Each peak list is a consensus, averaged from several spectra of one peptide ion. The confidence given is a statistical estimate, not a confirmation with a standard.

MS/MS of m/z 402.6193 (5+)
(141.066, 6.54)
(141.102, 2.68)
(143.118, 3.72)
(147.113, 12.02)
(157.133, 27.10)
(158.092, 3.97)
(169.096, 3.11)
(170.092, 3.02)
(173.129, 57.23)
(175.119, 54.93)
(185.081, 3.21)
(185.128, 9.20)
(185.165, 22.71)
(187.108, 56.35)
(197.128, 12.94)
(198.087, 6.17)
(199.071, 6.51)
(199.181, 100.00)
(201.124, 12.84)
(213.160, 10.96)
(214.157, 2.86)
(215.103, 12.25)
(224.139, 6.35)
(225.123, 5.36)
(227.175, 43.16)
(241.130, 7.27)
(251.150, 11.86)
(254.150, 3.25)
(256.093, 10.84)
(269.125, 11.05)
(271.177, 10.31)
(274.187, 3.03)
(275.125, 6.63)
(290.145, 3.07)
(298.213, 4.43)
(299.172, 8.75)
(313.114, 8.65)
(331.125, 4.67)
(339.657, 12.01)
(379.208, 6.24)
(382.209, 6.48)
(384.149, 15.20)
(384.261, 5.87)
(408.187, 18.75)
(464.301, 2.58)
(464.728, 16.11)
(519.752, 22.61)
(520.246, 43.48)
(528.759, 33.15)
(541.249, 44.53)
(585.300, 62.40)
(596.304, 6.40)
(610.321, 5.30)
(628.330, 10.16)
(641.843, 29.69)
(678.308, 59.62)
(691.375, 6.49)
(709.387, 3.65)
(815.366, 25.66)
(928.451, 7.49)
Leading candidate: LLAGGTDVLIQLHHHNDR
How sure: 99%
Also possible: none close
Modifications: none
Elemental formula: C87H141N29O26
Bond coverage: 12 of 17
Peak identities: 157.133 int LA-28 | 158.092 y1-17 | 175.119 y1 | 185.128 int LA | 185.165 int VL-28 | 187.108 int DV-28 | 199.181 a2 | 213.160 int VL | 215.103 int DV | 227.175 b2 | 251.150 int LH | 275.125 int HH | 290.145 y2 | 298.213 b3 | 299.172 int LAGG | 331.125 int GGTD | 339.657 y5^2 | 379.208 int QLH | 408.187 y6^2 | 464.728 y7^2 | 519.752 y8-18^2 | 520.246 y8-17^2 | 528.759 y8^2 | 541.249 y4 | 585.300 y9^2 | 610.321 b7-18 | 628.330 b7 | 641.843 y10^2 | 678.308 y5 | 691.375 y11^2 | 709.387 b8-18 | 815.366 y6 | 928.451 y7

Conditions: Sample source (organism): Escherichia coli. Peptide fragmentation: HCD.